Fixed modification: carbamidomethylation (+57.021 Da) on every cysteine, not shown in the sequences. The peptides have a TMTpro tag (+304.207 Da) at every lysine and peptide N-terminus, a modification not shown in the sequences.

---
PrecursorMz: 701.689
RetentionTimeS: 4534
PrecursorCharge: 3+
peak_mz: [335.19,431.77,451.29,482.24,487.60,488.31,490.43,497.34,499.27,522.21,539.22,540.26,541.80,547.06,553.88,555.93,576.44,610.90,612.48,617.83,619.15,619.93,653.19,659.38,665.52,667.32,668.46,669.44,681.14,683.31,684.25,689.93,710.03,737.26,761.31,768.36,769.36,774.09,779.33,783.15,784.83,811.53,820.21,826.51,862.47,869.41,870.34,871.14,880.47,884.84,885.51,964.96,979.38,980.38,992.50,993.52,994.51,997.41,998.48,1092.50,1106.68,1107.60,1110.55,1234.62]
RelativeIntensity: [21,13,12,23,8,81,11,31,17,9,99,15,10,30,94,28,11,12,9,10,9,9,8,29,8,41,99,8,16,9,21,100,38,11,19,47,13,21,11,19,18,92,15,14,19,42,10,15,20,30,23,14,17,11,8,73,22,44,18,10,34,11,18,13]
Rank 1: MN[+0.9840]DLTIIQTTQGFCR [90%]
PTMs: deamidation on N2
Elemental formula: C83[13C]7H148N22[15N]2O29S2
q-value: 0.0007
Source protein: Phosphopentomutase (PGM2, Q96G03)
Location: 73-87
Organism: Homo sapiens
Measured neutral mass: 2102.045 Da
Stretches of unproven order: M1-L4
Assignments:
335.19	y2
482.24	y3
490.43	y8-H2O^2+
499.27	y8^2+
522.21	y4-NH3
539.22	y4
540.26	y4 iso1
553.88	b7^2+
555.93	y9^2+
612.48	y10^2+
617.83	b8^2+
659.38	b9-H2O^2+
667.32	y5
668.46	b9^2+
710.03	b10-H2O^2+
768.36	y6
769.36	y6 iso1
774.09	b11-H2O^2+
779.33	b4
783.15	b11^2+
811.53	b12^2+
862.47	b5-H2O
869.41	y7
870.34	y7 iso1
880.47	b5
884.84	b13^2+
964.96	b14^2+
993.52	b6
994.51	b6 iso1
997.41	y8
998.48	y8 iso1
1092.50	y9-H2O
1106.68	b7
1107.60	b7 iso1
1110.55	y9
1234.62	b8

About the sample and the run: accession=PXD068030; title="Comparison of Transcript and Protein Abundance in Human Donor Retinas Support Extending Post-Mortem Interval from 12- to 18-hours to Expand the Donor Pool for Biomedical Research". The sample analysed here came from Homo sapiens. Experimental condition: material: retina (macular punch inferior to fovea); mixed in multiplex: post-mortem interval 12 h and 18 h, 7 donors; fraction: high pH fraction 26% acetonitrile. Protein cleavage by trypsin. Instrument: Orbitrap Eclipse (fragmentation by CID). The fragment scans are low resolution (about ±0.5 m/z).